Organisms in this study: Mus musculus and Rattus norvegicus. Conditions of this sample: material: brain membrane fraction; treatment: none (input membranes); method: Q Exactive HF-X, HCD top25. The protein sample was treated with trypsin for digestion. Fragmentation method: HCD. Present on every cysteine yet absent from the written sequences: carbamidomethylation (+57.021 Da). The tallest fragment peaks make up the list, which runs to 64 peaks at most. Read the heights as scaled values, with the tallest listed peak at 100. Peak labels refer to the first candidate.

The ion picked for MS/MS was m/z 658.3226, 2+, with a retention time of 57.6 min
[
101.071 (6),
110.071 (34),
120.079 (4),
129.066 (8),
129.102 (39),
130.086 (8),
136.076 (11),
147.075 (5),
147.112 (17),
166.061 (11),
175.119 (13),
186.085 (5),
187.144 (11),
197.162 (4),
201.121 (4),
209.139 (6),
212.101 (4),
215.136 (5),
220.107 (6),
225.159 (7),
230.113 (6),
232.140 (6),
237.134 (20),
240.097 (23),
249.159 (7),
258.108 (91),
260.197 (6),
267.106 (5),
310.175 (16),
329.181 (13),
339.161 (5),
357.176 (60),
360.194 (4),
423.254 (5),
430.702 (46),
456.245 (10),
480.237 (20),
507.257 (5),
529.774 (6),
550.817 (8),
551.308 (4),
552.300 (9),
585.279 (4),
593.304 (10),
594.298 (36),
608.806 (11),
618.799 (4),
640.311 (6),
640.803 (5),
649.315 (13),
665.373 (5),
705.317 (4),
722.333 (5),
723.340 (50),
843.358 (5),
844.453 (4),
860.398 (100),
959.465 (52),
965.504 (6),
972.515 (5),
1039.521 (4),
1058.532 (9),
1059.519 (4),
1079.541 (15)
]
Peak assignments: {"101.071": "immonium Q", "110.071": "immonium H", "120.079": "immonium F", "175.119": "y(1)", "186.085": "QG internal", "209.139": "VH-CO internal", "230.113": "a(2)", "232.140": "y(2)", "237.134": "VH internal", "240.097": "b(2)-H2O", "258.108": "b(2)", "267.106": "HE internal", "329.181": "a(3)", "339.161": "b(3)-H2O", "357.176": "b(3)", "360.194": "y(3)", "430.702": "y(7)(2+)", "456.245": "b(4)", "480.237": "y(8)(2+)", "529.774": "y(9)(2+)", "585.279": "y(10)-NH3(2+)", "593.304": "b(5)", "594.298": "y(5)", "649.315": "p-H2O(2+)", "705.317": "b(6)-NH3", "723.340": "y(6)", "860.398": "y(7)", "959.465": "y(8)", "1058.532": "y(9)", "1059.519": "y(9)+i"}
Sequence: [+27.9949]-TQVVHESFQGR 0.85 or something else 0.15
Modifications: formylation on the N-terminus
Formula: C56H86N18O19
Precursor mass error: -0.8 ppm
Matched intensity: 71%
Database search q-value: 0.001
Neutral mass: 1314.631 Da
Order not fixed by the main ion series: T1-Q2, S7-F8